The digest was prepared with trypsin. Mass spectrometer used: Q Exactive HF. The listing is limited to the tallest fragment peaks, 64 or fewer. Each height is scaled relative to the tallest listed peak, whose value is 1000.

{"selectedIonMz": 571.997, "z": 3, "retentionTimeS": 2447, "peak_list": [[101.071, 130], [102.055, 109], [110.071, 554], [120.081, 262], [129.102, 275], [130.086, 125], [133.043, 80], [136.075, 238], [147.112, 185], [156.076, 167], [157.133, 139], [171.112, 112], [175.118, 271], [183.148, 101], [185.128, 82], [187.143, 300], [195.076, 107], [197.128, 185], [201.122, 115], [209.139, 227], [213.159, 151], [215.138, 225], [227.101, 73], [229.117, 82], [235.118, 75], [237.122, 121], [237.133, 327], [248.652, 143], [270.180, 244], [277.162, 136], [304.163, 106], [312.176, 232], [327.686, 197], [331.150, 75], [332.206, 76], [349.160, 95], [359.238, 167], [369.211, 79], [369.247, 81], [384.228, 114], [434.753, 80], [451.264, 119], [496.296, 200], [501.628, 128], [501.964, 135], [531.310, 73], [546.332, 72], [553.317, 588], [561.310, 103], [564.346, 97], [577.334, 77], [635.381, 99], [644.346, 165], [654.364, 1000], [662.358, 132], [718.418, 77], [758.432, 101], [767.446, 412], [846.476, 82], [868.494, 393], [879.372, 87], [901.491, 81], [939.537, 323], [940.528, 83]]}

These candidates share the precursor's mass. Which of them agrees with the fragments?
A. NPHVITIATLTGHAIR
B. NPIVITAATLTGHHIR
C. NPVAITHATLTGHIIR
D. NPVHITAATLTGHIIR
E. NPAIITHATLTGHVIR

Option: A; peptide: NPHVITIATLTGHAIR.

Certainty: near certain
Assignments:
  175.118 y1+
  359.238 y3+
  496.296 y4+
  248.652 y4++
  553.317 y5+
  277.162 y5++
  654.364 y6+
  327.686 y6++
  767.446 y7+
  384.228 y7++
  868.494 y8+
  434.753 y8++
  939.537 y9+
  577.334 y11++
  501.628 y14+++
  349.160 b3+
  561.310 b5+
  662.358 b6+
  846.476 b8+
  195.076 b2-NH3+
  331.150 b3-H2O+
  644.346 b6-H2O+
  157.133 int(IA-CO)
  185.128 int(IA)
  187.143 int(IT-CO)
  197.128 int(IT-H2O)
  209.139 int(HV-CO)
  213.159 int(VI)
  215.138 int(IT)
  235.118 int(PH)
  237.133 int(HV)
  451.264 int(HVIT)
  110.071 imm(H)
  501.964 y14+++ iso1